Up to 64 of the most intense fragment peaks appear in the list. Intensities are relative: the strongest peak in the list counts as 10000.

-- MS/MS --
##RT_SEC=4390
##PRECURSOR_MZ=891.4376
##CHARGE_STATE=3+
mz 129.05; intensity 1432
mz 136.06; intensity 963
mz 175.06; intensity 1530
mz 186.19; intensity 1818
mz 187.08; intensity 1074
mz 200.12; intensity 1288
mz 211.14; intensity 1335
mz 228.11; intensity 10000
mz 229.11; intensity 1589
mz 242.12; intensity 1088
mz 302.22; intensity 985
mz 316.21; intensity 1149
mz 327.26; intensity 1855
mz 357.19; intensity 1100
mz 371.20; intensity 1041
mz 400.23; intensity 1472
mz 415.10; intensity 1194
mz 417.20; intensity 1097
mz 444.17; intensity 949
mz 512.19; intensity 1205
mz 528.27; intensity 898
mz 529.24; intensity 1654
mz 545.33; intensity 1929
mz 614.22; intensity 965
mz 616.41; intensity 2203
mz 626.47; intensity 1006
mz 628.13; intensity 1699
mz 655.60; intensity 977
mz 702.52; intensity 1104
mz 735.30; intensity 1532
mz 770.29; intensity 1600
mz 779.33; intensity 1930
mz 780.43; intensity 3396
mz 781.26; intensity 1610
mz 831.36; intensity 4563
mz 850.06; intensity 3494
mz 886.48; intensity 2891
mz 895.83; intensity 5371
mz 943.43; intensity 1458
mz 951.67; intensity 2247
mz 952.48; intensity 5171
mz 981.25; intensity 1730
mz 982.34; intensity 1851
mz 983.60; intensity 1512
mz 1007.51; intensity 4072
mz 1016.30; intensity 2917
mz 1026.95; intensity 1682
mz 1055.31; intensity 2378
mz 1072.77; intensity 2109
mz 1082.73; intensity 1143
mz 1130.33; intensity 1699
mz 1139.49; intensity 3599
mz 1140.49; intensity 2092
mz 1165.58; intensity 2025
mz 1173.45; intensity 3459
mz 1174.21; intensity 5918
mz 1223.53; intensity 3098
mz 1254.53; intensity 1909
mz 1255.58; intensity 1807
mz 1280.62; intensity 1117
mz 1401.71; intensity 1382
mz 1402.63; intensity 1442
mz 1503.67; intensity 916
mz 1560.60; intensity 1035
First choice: LNVSDLQLETGTFDGTMAYAQNKR
Assignment confidence: almost certain, 99%
Other contenders: nothing close
Modified residues: none; Molecular formula: C114H182N32O40S; Calculated monoisotopic mass: 2671.2912 Da; Mass error: -0.1 ppm; Matched intensity: 55%; Neutral mass: 2671.291 Da; Order not shown by the fragments: L1-N2, G11-T12, G15-A18, N22-K23
Peaks accounted for:
Y immonium: 136.06
y1+: 175.06
a2+: 200.12
b2-NH3+: 211.14
b2+: 228.11
b3+: 327.26
y3-NH3+: 400.23
y3+: 417.20
b5-NH3+: 512.19
y4-NH3+: 528.27
b5+: 529.24
y4+: 545.33
y5+: 616.41
b7+: 770.29
y6+: 779.33
y14++: 780.43
y15++: 831.36
y16-H2O++: 886.48
y16++: 895.83
y18++: 1016.30
y19++: 1072.77
y20++: 1130.33
y10+: 1139.49
y10+ 13C: 1140.49
y21++: 1173.45
y22++: 1223.53
y11+: 1254.53
y11+ 13C: 1255.58
y12+: 1401.71
y12+ 13C: 1402.63

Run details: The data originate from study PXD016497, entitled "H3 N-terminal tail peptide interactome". This one is from Xenopus laevis. Conditions of this sample: material: egg extract; extract: biotinylated H3.3 N-terminal tail peptide pull-down, streptavidin beads. Cleavage enzyme: trypsin. MS instrument: Orbitrap Fusion | fragmentation: HCD. Fragment masses are of low resolution, good to about 0.5 m/z.